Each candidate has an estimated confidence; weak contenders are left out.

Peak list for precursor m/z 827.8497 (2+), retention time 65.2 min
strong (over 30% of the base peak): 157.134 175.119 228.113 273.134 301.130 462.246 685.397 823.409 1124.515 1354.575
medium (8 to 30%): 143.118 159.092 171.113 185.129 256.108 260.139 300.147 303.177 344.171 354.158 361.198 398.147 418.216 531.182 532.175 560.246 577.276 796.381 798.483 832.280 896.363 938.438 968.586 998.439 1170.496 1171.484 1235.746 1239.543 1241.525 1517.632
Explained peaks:
  175.119 y_1
  361.198 y_2
  462.246 y_3
  577.276 y_4
  823.409 y_6
  938.438 y_7
  1124.515 y_8
  1239.543 y_9
  1354.575 y_10
  1517.632 y_11
  301.130 b_2
  531.182 b_4
  344.171 y_2-NH3
  560.246 y_4-NH3
  398.147 b_3-H2O
  273.134 a_2
  159.092 W immonium
Leading candidate: HYDDWDFVDTWR (prob. 0.99)
Chemical formula: C77H95N19O23; Calculated mass: 1653.6848 Da; Precursor mass error: +0.0 ppm; Share of listed intensity explained: 65%; Cleavages seen: 10 of 11; Protein match: Glycerol 2-dehydrogenase (NADP(+)) (MMYC01_204901, A0A175W6C4); Species: Madurella mycetomatis; Residues whose order the peaks leave open: F7-V8

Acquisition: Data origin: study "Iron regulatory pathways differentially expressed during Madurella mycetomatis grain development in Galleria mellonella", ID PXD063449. The origin of the sample is Madurella mycetomatis. Sample details: strain: MM55; material: mycelia; treatment: iron limitation; time: 7 days; medium: iron-deplete yeast nitrogen base with glucose and glutamine, pH 6.5; extract: SDS lysate, FASP tryptic digest. Enzymatic digestion was performed using trypsin. The instrument in this experiment was Q Exactive; ions were fragmented by HCD.